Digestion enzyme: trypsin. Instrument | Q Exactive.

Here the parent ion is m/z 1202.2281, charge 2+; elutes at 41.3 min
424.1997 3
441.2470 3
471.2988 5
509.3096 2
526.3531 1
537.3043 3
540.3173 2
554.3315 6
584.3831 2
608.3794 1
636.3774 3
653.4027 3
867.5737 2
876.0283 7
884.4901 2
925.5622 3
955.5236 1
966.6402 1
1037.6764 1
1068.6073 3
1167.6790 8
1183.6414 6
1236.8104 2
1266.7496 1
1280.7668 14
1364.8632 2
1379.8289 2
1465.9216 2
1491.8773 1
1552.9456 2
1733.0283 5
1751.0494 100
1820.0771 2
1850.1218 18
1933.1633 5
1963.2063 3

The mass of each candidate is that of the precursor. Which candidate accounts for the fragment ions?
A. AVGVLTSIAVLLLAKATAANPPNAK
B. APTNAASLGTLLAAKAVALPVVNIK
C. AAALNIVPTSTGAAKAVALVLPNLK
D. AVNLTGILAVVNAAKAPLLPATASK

Option C.

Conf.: 0.99
Annotated peaks:
441.25,b5
471.30,y4
537.30,b6-NH3
554.33,b6
584.38,y5
636.38,b7-NH3
653.40,b7
867.57,y8
876.03,y18^2
925.56,y19^2
966.64,y9
1037.68,y10
1236.81,y12
1364.86,y14
1465.92,y15
1552.95,y16
1733.03,y18-H2O
1751.05,y18
1820.08,b20
1850.12,y19
1933.16,b21
1963.21,y20